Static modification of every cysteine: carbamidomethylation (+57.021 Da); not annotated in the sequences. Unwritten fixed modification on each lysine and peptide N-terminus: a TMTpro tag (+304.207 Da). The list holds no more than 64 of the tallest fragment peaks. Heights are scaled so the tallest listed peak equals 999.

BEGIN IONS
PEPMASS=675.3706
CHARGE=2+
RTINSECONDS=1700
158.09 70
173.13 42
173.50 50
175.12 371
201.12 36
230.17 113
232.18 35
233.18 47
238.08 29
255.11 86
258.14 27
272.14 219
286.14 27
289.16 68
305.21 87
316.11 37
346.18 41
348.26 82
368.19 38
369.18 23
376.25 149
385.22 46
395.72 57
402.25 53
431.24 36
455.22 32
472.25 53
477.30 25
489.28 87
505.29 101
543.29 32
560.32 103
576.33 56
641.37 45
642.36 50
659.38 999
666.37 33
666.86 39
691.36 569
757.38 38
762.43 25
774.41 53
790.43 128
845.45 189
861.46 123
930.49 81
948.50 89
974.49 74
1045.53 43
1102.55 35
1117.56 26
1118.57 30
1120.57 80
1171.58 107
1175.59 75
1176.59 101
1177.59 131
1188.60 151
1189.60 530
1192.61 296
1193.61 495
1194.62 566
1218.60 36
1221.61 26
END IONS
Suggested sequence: AEADVASLNR, firm
Calculated mass: 1348.7271 Da
Mass error: -0.4 ppm
Matched intensity: 57%
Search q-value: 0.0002
Precursor neutral mass: 1348.727 Da
Peak assignments: y6 (659.38); b4 (691.36); y1 (175.12); y2-NH3 (272.14); y8 (845.45); b1 (376.25); b5 (790.43); b6 (861.46); y5 (560.32); b2 (505.29); b7 (948.50); whole tag (305.21); y4 (489.28); a1 (348.26); b7-H2O (930.49); y9 (974.49); y1-NH3 (158.09); y2 (289.16); b3 (576.33); y7 (774.41); y4-NH3 (472.25); y3 (402.25); y6-NH3 (642.36); y3-NH3 (385.22); y6-H2O (641.37); int SL-CO (173.13); p-NH3²⁺ (666.86); y7-NH3 (757.38); int EAD (316.11); int SL (201.12); p-H2O²⁺ (666.37); y5-NH3 (543.29); int VAS (258.14); int ADV (286.14); a2 (477.30); a5 (762.43)

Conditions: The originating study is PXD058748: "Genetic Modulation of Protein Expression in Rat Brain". The material is from Rattus norvegicus. Sample conditions: material: whole brain. Proteolysis was carried out with trypsin. The instrument was Orbitrap Fusion, and the fragmentation method was HCD.